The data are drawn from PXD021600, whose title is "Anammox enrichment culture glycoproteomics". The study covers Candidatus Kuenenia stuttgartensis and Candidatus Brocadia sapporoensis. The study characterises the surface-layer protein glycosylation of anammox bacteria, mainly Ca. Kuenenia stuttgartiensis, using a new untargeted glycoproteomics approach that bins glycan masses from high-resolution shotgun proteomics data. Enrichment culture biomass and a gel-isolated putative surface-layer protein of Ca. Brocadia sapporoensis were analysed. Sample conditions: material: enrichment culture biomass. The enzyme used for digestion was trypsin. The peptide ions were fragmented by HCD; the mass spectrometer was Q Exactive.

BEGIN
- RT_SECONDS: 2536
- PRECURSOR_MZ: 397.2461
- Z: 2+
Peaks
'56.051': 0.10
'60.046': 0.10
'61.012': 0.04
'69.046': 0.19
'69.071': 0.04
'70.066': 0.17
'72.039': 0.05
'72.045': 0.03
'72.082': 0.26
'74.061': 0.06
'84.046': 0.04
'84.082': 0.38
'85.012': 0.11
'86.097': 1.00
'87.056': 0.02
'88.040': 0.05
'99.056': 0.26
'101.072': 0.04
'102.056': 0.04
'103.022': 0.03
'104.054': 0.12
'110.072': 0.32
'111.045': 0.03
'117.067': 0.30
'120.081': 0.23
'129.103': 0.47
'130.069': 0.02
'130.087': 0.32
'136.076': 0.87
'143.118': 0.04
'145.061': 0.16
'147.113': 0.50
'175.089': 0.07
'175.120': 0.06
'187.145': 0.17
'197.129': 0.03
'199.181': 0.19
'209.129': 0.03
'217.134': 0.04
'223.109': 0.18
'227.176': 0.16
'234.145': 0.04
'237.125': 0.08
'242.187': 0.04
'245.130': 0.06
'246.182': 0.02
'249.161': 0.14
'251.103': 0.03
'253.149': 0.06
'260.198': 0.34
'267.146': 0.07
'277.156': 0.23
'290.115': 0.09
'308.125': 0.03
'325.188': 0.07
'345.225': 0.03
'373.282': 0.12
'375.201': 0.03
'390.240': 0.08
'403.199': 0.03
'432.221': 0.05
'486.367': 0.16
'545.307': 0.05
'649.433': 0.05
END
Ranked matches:
- GSYLIIK | 0.99
PTMs: none
Chemical formula: C38H64N8O10
Error: +3.9 ppm
From protein: Large ribosomal subunit protein uL3 (rplC, A0A2C9CKH7)
Residues: 198-204
Observed mass: 792.478 Da
Annotation: 60.046: immonium S, 84.082: immonium K-17, 86.097: immonium L/I, 117.067: a2, 129.103: y1-18, 130.087: y1-17, 136.076: immonium Y, 145.061: b2, 147.113: y1, 199.181: internal LI-28, 223.109: internal SY-28, 227.176: internal LI, 242.187: y2-18, 249.161: internal YL-28, 251.103: internal SY, 260.198: y2, 277.156: internal YL, 290.115: b3-18, 308.125: b3, 373.282: y3, 390.240: internal YLI, 403.199: b4-18, 486.367: y4, 649.433: y5